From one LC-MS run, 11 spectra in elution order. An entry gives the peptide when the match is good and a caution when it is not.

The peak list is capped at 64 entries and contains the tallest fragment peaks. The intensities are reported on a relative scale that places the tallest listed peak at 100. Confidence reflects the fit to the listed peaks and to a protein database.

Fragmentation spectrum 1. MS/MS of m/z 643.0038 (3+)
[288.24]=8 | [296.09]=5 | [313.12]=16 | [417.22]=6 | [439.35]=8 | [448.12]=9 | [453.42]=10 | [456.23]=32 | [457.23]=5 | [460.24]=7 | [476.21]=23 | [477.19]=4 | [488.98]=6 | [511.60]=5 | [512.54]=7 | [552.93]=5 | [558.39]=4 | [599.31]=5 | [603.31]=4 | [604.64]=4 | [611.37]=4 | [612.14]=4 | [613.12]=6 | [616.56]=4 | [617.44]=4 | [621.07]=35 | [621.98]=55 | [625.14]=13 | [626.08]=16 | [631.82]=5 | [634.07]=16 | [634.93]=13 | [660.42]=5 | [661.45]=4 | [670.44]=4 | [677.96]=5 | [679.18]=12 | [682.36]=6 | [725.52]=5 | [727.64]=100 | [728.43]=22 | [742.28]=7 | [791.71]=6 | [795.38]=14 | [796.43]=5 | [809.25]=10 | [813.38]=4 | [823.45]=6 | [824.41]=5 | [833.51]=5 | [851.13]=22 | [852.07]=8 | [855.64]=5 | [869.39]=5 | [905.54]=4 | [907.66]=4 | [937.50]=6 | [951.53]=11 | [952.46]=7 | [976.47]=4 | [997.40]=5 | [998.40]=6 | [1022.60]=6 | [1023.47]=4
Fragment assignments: 453.42 is b8^2+; 460.24 is y4; 476.21 is y8^2+; 634.07 is b11^2+; 660.42 is y6; 677.96 is b12^2+; 682.36 is y12^2+; 823.45 is y7; 851.13 is y15^2+; 905.54 is b8; 907.66 is y16^2+; 951.53 is y8; 952.46 is y8 M+1; 976.47 is b9; 1022.60 is y9; 1023.47 is y9 M+1
Candidate: ILEAHQNVAQM[Dioxidation]SLIEAK
Assignment confidence: fairly high
Competing matches: nothing close
PTMs: dioxidation on M11
Calculated monoisotopic mass: 1925.9881 Da
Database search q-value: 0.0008
Taxon: Homo sapiens
Measured neutral mass: 1925.990 Da

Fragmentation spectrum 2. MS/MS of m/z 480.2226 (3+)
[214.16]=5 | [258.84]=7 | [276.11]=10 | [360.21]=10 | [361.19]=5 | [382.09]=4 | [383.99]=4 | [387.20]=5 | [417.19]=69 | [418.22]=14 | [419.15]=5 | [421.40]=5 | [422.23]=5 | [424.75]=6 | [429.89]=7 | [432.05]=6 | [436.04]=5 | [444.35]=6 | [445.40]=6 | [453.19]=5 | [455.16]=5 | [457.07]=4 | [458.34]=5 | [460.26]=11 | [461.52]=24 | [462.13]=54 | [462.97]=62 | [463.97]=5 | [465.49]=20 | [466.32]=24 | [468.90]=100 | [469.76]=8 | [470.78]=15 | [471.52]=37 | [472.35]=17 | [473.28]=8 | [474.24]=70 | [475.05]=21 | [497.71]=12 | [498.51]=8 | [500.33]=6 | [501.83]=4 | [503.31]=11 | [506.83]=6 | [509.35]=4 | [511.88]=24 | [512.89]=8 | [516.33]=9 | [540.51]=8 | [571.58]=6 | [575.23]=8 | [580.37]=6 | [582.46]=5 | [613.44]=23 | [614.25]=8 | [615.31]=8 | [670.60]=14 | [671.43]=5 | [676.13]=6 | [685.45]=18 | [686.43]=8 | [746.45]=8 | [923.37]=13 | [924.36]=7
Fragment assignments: no ion series assigned
Candidate: no peptide assigned
Measured neutral mass: 1437.646 Da

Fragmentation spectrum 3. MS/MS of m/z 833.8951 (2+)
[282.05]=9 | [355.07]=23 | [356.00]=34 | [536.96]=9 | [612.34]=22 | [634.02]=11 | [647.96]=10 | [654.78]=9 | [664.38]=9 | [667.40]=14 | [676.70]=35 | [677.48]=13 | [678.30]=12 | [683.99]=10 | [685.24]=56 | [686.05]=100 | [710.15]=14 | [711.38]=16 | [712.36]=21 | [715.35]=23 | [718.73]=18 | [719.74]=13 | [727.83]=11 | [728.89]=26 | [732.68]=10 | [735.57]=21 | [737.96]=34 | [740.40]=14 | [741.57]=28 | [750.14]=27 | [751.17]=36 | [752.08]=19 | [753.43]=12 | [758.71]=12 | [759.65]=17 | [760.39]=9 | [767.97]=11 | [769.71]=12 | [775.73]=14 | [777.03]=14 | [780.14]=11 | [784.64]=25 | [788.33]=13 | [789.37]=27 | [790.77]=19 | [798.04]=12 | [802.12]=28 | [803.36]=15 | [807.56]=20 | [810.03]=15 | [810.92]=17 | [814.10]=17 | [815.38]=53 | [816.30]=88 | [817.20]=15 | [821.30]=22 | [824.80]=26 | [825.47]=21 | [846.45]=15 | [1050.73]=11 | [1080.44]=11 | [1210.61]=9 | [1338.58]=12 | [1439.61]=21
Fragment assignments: 750.14 is b6; 777.03 is y14^2+; 789.37 is y7; 821.30 is b7; 824.80 is prec-H2O^2+; 846.45 is y8; 1080.44 is y10; 1338.58 is y12; 1439.61 is y13
Candidate: NLTEEM[Dioxidation]AGLDETIAK
Assignment confidence: fairly high
Competing matches: nothing close
PTMs: dioxidation on M6
Calculated monoisotopic mass: 1665.7767 Da
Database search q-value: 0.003
Measured neutral mass: 1665.776 Da

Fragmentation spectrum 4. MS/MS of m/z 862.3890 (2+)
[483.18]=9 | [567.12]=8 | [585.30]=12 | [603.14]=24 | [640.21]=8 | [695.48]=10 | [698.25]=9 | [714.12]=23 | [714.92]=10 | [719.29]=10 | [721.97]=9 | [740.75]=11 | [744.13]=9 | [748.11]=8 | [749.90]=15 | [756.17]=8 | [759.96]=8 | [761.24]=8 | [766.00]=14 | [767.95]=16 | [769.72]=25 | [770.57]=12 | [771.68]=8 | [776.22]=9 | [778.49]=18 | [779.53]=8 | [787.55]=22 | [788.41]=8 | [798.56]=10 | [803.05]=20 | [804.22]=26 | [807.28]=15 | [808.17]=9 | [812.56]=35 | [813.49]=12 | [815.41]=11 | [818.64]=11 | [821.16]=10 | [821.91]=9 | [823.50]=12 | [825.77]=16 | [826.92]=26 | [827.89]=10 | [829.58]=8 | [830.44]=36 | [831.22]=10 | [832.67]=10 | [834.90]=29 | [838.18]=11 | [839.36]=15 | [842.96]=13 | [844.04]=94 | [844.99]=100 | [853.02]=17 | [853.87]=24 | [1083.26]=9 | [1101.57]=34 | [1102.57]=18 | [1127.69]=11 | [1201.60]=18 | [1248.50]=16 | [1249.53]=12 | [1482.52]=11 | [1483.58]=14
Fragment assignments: 567.12 is y5; 787.55 is y7; 788.41 is y7 M+1; 1101.57 is y11; 1102.57 is y11 M+1; 1248.50 is y12; 1249.53 is y12 M+1; 1482.52 is y14
Candidate: LQSFFGGTVM[Dioxidation]GESGM[Oxidation]K
Assignment confidence: low
Competing matches: nothing close
Measured neutral mass: 1722.763 Da

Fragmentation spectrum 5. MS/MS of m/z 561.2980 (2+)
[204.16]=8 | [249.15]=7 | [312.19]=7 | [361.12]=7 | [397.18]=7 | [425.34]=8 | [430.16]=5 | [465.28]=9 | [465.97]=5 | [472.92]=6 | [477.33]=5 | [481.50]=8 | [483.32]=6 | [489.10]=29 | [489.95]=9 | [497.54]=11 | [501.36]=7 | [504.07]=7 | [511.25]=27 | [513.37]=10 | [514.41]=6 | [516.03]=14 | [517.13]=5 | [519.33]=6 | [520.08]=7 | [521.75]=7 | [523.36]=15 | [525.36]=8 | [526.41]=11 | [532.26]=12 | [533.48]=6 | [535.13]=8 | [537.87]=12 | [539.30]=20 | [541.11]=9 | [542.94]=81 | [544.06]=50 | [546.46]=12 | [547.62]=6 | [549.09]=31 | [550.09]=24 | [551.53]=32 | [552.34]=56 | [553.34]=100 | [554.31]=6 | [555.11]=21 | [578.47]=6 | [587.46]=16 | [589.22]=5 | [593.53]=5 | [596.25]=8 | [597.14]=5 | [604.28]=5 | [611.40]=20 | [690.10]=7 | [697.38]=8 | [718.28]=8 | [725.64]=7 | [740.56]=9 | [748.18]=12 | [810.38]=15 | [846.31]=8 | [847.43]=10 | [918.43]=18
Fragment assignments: 204.16 is y2; 532.26 is b5-H2O; 552.34 is prec-H2O^2+; 718.28 is y7-NH3; 748.18 is b7; 918.43 is b9
Candidate: TVDAM[Dioxidation]VVIGGK
Assignment confidence: low
Competing matches: nothing close
Measured neutral mass: 1120.581 Da

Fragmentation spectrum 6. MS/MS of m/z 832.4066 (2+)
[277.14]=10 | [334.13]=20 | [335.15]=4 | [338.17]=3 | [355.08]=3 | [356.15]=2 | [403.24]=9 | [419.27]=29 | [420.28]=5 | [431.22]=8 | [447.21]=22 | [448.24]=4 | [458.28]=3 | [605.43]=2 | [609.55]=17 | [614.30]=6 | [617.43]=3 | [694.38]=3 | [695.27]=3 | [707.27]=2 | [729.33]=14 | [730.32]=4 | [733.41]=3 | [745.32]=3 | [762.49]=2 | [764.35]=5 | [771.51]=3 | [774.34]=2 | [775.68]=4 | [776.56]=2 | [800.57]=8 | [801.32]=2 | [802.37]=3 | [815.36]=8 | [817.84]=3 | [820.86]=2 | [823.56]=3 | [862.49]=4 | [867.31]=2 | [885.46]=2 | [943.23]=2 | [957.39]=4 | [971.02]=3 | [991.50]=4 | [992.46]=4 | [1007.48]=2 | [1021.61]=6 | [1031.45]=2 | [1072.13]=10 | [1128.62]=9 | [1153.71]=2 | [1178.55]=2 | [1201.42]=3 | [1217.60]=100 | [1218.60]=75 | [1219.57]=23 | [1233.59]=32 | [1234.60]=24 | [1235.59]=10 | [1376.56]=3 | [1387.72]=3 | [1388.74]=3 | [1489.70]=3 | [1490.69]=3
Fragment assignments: 277.14 is b2; 334.13 is b3; 419.27 is a4; 447.21 is b4; 448.24 is b4 M+1; 458.28 is y4; 605.43 is y5; 609.55 is y10^2+; 694.38 is y12^2+; 733.41 is y6; 774.34 is a7; 802.37 is b7; 823.56 is prec-H2O^2+; 862.49 is y7; 991.50 is y8; 1031.45 is a9; 1178.55 is a10; 1217.60 is y10; 1218.60 is y10 M+1; 1376.56 is b12; 1387.72 is y12; 1388.74 is y12 M+1; 1489.70 is b13; 1490.69 is b13 M+1
Candidate: IM[Dioxidation]GIPEEEQM[Oxidation]GLLR
Assignment confidence: fairly high
Competing matches: nothing close
PTMs: dioxidation on M2 and oxidation on M10
Calculated monoisotopic mass: 1662.7957 Da
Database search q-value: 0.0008
Taxon: Homo sapiens
Measured neutral mass: 1662.799 Da

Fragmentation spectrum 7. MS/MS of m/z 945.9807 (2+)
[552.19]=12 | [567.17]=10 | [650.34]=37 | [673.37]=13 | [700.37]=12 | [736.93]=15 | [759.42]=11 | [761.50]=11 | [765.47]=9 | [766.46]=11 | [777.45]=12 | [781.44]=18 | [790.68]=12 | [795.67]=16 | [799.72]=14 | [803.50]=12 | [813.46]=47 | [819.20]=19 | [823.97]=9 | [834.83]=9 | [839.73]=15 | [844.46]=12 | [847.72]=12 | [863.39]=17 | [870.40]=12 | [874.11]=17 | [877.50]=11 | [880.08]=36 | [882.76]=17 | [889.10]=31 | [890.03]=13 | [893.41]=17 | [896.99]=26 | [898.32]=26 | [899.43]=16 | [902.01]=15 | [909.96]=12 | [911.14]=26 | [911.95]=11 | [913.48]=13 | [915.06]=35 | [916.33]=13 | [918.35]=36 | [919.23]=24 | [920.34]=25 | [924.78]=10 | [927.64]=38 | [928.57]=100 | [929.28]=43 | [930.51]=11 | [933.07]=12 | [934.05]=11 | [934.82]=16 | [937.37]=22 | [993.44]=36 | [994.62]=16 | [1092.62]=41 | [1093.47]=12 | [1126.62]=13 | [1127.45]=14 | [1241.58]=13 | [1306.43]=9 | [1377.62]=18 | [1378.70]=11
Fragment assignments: 650.34 is y6; 700.37 is b7; 765.47 is y7; 781.44 is b8-H2O; 993.44 is y9; 994.62 is y9 M+1; 1092.62 is y10; 1093.47 is y10 M+1; 1126.62 is b11; 1241.58 is b12; 1377.62 is y13; 1378.70 is y13 M+1
Candidate: LITSVADVVNNDPM[Dioxidation]VGSK
Assignment confidence: very low
Competing matches: nothing close
Measured neutral mass: 1889.947 Da

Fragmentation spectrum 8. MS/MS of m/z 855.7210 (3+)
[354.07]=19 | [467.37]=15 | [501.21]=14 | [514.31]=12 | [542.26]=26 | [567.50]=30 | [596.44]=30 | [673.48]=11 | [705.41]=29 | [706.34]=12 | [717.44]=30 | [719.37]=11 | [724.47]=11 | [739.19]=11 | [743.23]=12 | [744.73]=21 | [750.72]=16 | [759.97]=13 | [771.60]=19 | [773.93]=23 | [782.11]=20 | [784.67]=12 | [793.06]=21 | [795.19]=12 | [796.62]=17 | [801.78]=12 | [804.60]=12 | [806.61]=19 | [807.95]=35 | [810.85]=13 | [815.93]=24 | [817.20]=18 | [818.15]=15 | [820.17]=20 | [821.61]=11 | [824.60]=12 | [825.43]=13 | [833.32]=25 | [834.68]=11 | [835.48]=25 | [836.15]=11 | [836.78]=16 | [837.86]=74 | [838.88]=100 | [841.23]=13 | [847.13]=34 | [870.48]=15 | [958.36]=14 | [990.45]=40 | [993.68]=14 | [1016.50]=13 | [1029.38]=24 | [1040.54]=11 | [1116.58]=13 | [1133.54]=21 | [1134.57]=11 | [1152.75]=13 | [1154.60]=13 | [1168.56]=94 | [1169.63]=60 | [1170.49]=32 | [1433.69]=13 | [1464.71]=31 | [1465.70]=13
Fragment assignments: 744.73 is y13^2+; 759.97 is b14-H2O^2+; 795.19 is y7; 804.60 is b15^2+; 815.93 is y15^2+; 958.36 is y8; 1029.38 is y9; 1040.54 is y19^2+
Candidate: DQLEAHIQAAQAM[Oxidation]LAM[Dioxidation]DTDETSK
Assignment confidence: very low
Competing matches: nothing close
Measured neutral mass: 2564.141 Da

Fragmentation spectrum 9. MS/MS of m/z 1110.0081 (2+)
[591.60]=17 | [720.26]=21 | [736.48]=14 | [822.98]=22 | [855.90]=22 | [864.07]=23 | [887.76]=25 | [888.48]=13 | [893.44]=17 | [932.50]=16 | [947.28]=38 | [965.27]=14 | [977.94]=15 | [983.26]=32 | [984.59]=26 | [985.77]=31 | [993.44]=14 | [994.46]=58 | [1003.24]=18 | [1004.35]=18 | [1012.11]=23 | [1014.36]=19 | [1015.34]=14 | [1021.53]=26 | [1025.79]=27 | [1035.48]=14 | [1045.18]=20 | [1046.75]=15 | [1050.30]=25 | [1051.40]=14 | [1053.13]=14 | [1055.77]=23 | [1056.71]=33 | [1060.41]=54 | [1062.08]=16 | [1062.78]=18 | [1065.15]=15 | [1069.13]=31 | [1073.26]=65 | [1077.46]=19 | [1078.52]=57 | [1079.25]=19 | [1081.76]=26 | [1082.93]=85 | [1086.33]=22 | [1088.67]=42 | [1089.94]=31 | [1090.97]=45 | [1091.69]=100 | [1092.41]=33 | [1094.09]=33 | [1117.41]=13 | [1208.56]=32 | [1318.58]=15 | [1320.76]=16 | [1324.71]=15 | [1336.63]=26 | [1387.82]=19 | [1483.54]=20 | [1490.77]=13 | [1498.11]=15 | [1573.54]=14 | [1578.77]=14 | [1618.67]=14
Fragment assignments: no ion series assigned
Candidate: unassigned
Measured neutral mass: 2218.002 Da

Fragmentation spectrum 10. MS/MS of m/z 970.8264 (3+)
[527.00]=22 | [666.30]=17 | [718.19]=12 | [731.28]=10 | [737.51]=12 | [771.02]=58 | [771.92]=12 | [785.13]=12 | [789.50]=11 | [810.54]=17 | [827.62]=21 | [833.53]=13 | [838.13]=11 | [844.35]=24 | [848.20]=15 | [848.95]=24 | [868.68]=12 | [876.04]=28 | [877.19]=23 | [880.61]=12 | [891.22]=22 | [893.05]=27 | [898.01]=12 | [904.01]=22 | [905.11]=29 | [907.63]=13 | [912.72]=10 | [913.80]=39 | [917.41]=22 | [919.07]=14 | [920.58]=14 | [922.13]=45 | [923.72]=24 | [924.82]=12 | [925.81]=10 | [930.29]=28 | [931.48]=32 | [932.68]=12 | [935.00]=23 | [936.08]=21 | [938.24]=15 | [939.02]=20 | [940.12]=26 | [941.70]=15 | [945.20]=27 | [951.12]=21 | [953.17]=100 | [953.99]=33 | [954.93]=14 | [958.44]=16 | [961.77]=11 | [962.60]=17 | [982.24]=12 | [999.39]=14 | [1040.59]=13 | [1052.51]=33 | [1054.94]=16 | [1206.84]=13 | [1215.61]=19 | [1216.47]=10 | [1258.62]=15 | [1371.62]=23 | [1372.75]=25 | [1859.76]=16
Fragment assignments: 527.00 is y9^2+; 666.30 is y5; 737.51 is y6; 833.53 is b7; 891.22 is y15^2+; 930.29 is b8 or b16^2+; 1052.51 is y9; 1215.61 is y10; 1216.47 is y10 M+1; 1258.62 is b11; 1371.62 is b12; 1372.75 is b12 M+1
Candidate: TVLELM[Dioxidation]NPEAQLPQVYPFAADLYQK
Assignment confidence: very low
Competing matches: nothing close
Measured neutral mass: 2909.457 Da

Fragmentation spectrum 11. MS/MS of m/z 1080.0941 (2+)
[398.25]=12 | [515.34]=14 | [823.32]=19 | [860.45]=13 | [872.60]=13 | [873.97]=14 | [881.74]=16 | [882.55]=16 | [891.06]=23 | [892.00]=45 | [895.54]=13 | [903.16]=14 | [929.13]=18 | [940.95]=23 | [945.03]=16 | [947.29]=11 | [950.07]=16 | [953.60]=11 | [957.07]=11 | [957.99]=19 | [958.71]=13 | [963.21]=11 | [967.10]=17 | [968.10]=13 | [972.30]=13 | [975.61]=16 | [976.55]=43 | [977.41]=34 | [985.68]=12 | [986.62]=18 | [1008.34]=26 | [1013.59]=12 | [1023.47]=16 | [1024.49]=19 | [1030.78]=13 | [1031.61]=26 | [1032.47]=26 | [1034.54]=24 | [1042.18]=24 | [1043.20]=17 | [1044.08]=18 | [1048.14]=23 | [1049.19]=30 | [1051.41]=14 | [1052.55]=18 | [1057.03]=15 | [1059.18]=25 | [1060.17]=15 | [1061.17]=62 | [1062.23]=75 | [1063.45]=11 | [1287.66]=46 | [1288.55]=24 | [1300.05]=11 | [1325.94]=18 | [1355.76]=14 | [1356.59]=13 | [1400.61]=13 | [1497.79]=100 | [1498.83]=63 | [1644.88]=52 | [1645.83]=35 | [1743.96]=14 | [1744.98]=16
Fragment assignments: 398.25 is b4-H2O; 515.34 is b5; 872.60 is b8 or y16^2+; 929.13 is y17^2+; 985.68 is b9; 1061.17 is y10; 1287.66 is y12; 1288.55 is y12 M+1; 1400.61 is y13; 1497.79 is y14; 1498.83 is y14 M+1; 1644.88 is y15; 1645.83 is y15 M+1; 1743.96 is y16; 1744.98 is y16 M+1
Candidate: NSTIVFPLP[Oxidation]IDM[Oxidation]LQGIIGAK
Assignment confidence: very low
Competing matches: nothing close
Measured neutral mass: 2158.174 Da

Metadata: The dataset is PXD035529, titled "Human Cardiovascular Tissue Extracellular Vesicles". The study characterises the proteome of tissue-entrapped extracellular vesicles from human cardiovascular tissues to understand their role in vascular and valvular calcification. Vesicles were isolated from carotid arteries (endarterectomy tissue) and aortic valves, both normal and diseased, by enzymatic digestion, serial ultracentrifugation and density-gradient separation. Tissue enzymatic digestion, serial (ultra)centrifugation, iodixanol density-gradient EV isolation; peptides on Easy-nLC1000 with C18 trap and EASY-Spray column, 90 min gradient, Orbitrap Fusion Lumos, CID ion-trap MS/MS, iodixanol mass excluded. Conditions of this sample: organism: Homo sapiens; material: carotid artery tissue extracellular vesicles. Proteins were proteolysed with trypsin. Spectra were recorded on Orbitrap Fusion Lumos using CID fragmentation. Fragment tolerance: 0.5 m/z.